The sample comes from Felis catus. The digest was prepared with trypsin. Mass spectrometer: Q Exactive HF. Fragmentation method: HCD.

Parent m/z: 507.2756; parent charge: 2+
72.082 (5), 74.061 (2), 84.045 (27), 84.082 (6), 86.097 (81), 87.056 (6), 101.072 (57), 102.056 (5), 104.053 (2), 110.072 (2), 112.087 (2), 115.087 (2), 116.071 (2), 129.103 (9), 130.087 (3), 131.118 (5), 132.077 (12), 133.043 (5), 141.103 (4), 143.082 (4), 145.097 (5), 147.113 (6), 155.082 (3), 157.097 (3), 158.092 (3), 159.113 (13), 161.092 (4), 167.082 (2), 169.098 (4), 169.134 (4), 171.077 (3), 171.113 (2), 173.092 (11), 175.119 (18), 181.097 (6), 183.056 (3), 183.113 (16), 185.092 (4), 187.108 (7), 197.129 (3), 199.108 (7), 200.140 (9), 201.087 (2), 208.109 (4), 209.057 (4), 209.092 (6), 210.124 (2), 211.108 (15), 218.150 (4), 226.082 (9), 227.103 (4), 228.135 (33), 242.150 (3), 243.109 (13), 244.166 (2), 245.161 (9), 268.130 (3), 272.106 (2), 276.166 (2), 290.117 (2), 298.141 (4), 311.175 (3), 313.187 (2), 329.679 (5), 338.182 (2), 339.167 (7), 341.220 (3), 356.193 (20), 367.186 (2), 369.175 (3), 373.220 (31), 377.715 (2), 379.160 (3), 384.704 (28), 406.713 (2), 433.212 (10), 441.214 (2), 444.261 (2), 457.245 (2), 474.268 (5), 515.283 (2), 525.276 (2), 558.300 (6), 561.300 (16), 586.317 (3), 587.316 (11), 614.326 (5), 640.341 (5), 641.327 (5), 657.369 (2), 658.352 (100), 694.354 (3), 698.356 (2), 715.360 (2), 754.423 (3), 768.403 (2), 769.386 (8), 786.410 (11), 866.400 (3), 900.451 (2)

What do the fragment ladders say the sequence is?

The 2+ precursor at m/z 507.2756 corresponds to a neutral mass of 1012.537 Da.

Take water plus a proton (19.018) as the start and read the y series from the C-terminus:
y1 175.119: +156.101 = R
y2 276.166: +101.047 = T
y3 373.220: +97.054 = P
y4 474.268: +101.048 = T
y5 561.300: +87.032 = S
y6 658.352: +97.052 = P
y7 786.410: +128.058 = Q
y8 900.451: +114.041 = N
The gap from the last y ion to the whole peptide (MH+) is 113.09, which corresponds to L/I

b ladder (N-terminus first), start = proton (1.007):
b2 228.135: +227.128 = a gap, perhaps A + R, or L/I + N, or Q + V
b3 356.193: +128.058 = Q
b 641.327: +285.134 = a gap, perhaps E + R, or V + W
Last b ion to whole peptide (MH+, less water): 354.21 = a gap, left open

Peptide: LNQPSTPTR | calculated mass: 1012.530 Da. These steps cannot tell L from I.

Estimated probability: 0.99
Assigned peaks: 74.061 (immonium T), 84.045 (immonium Q-NH3), 86.097 (immonium L/I), 87.056 (immonium N), 101.072 (immonium Q), 112.087 (immonium R-NH3), 157.097 (internal PS-CO), 158.092 (y1-NH3+), 167.082 (internal PS-H2O), 171.113 (internal TP-CO), 175.119 (y1+), 181.097 (internal TP-H2O), 185.092 (internal PS), 199.108 (internal TP), 200.140 (a2+), 210.124 (b2-H2O+), 211.108 (b2-NH3+), 228.135 (b2+), 243.109 (internal NQ), 276.166 (y2+), 329.679 (y6++), 338.182 (b3-H2O+), 339.167 (b3-NH3+), 356.193 (b3+), 373.220 (y3+), 384.704 (y7-H2O++), 457.245 (y4-NH3+), 474.268 (y4+), 561.300 (y5+), 640.341 (y6-H2O+), 641.327 (b6+), 658.352 (y6+), 768.403 (y7-H2O+), 769.386 (y7-NH3+), 786.410 (y7+), 900.451 (y8+)